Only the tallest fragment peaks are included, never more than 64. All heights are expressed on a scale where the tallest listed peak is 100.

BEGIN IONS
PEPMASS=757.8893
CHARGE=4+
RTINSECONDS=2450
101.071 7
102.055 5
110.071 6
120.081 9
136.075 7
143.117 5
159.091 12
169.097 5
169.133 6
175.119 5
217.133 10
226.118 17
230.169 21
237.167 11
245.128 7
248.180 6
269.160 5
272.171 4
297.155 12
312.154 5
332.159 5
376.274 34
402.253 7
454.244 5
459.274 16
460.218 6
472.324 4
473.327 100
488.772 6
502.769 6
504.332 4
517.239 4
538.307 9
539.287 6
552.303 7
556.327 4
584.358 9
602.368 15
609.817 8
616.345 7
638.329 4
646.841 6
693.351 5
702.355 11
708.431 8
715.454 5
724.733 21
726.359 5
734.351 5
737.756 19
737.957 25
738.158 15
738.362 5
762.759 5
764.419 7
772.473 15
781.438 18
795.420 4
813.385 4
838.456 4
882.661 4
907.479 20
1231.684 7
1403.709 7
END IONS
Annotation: 376.274 y1, 473.327 y2, 237.167 y2++, 602.368 y3, 715.454 y4, 772.473 y5, 1231.684 y9, 616.345 y9++, 764.419 y13++, 402.253 b2, 459.274 b3, 556.327 b4, 781.438 b6, 838.456 b7, 584.358 y3-H2O, 907.479 b8-H3PO4, 1403.709 b13-H3PO4, 169.097 PA internal, 217.133 PF-CO internal, 226.118 PQ internal, 245.128 PF internal, 297.155 QPA internal, 312.154 PVD internal, 332.159 PFS internal, 460.218 PFSQ internal, 517.239 PFSQG internal, 101.071 Q immonium, 102.055 E immonium, 120.081 F immonium, 230.169 intact tag
Proposed peptide: (+229.16)-TAGPPQGS(+79.97)PVDGQPAGAPFSQGLEPK(+229.16) (0.90)
PTMs: a TMT 6/10/11-plex tag on the N-terminus, phosphorylation on S8 and a TMT 6/10/11-plex tag on K26 | Formula: C125[13C]8H209N32[15N]2O44P | Calculated mass: 3027.5109 Da | Mass error: +5.7 ppm | Explained intensity: 61% | Cleavages seen: 12 of 25 | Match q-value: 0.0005 | Protein match: Synaptojanin-1 (synj1, A0A8M2B1W8) | Protein positions: 1073-1098 | Organism: Danio rerio | Observed mass: 3027.528 Da | Stretches of unproven order: T1-A2, P5-Q6, S8-Q13, P14-A17, P18-Q21

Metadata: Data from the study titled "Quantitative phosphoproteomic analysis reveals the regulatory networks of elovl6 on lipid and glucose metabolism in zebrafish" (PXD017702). Taxon: Danio rerio. Sample conditions: material: liver; extract: IMAC phosphopeptide enrichment; tmt mix: wild type and elovl6 knockout livers. The protease here was trypsin. The peptide ions were fragmented by HCD; the mass spectrometer was Q Exactive Plus.